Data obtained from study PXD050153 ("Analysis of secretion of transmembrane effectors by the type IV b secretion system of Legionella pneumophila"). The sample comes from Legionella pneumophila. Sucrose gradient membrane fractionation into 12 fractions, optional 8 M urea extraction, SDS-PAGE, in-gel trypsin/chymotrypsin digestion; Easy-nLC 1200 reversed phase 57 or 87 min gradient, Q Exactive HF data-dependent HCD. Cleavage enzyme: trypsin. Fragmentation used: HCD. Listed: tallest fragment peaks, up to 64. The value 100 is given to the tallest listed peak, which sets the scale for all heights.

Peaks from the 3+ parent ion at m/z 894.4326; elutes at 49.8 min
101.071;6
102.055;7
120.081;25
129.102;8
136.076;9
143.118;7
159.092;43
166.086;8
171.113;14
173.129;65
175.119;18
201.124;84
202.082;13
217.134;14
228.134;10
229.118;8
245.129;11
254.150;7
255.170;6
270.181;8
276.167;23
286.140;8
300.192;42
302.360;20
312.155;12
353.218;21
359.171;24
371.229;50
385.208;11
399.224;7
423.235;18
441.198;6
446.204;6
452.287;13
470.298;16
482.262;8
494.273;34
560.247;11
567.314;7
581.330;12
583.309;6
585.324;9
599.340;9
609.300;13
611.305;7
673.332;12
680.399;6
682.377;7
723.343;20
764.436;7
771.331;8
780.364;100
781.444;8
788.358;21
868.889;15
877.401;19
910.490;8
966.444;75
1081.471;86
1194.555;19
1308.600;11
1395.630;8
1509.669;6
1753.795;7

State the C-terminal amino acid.
Arginine, symbol R.

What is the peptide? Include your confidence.
1. TVVAVDLTEPFNSNLDWGNDAFTR (secure, 99%)

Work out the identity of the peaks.
- imm E, 102.055
- imm F, 120.081
- internal VA-CO, 143.118
- imm W, 159.092
- internal VA, 171.113
- a2, 173.129
- y1, 175.119
- b2, 201.124
- internal NS, 202.082
- internal PF-CO, 217.134
- internal NL, 228.134
- internal DL, 229.118
- internal PF, 245.129
- internal VVA, 270.181
- y2, 276.167
- internal AVD, 286.140
- b3, 300.192
- b4-H2O, 353.218
- internal PFN, 359.171
- b4, 371.229
- internal VAVD, 385.208
- internal AVDL, 399.224
- y3, 423.235
- internal PFNS, 446.204
- b5-H2O, 452.287
- b5, 470.298
- y4, 494.273
- internal PFNSN, 560.247
- b6-H2O, 567.314
- b6, 585.324
- y5, 609.300
- internal PFNSNL, 673.332
- b7-H2O, 680.399
- y6, 723.343
- y7, 780.364
- b8-H2O, 781.444
- y15-NH3²⁺, 868.889
- y15²⁺, 877.401
- b9-H2O, 910.490
- y8, 966.444
- y9, 1081.471
- y10, 1194.555
- y11, 1308.600
- y12, 1395.630
- y13, 1509.669
- y15, 1753.795

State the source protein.
Outer membrane protein (JBK99_12835, A0A378KCP8), residues 94 to 117 (other genes whose proteins hold it: 4).

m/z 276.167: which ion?
m/z 276.167, ion y2, the last 2 residues (TR), charge 1+.

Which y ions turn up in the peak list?
y1, y2, y3, y4, y5, y6, y7, y8, y9, y10, y11, y12, y13 and y15.

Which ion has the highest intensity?
At m/z 780.364 the ion is y7, which denotes the last 7 residues (GNDAFTR), charge 1+.